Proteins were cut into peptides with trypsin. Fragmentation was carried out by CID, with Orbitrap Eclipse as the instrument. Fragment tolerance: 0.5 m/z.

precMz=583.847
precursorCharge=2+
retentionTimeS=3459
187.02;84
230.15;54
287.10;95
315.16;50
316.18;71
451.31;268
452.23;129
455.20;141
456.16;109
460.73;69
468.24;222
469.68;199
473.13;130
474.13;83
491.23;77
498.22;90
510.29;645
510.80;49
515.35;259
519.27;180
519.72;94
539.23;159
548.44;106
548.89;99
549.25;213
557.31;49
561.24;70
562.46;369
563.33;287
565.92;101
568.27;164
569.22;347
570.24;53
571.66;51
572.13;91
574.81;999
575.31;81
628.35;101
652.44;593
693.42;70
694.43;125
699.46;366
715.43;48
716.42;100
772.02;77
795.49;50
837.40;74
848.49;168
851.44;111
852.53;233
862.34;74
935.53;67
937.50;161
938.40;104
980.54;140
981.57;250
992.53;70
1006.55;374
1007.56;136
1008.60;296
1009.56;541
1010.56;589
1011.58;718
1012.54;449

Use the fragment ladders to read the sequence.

For precursor m/z 583.847 and charge 2+: neutral mass 1165.679 Da.

y ladder as read from the C-terminus, with water plus a proton (19.018) as the base:
y? 515.35: +496.33 = a gap of unknown composition
y? 628.35: +113.00 = L/I
y? 699.46: +71.11 = A
Gap from the last y ion to MH+: 467.23 = Y with the terminal +304.21

The b ions, taken from the N-terminus, build up from a proton (1.007):
b1 468.24: +467.23 = Y with the terminal +304.21
b2 539.23: +70.99 = A
b3 652.44: +113.21 = L/I
b5 848.49: +196.05 = a mass that would fit P + V
b6 935.53: +87.04 = S
b7 992.53: +57.00 = G
MH+ less water exceeds the last b ion by 156.15, corresponding to R

What the steps support is (tmtpro)-YAL<196.05>SGR; they leave the rest open. L is written for L/I.

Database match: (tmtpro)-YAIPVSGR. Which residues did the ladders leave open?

PV accounts for the 196.05 gap (calc. 196.121).
Its calculated mass is 1165.678 Da, and the precursor gives 1165.679.

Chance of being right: 99%
Assigned peaks:
574.81 → p-H2O++
652.44 → b3
699.46 → y7
515.35 → y5
468.24 → b1
848.49 → b5
539.23 → b2
628.35 → y6
992.53 → b7
935.53 → b6
315.16 → y6++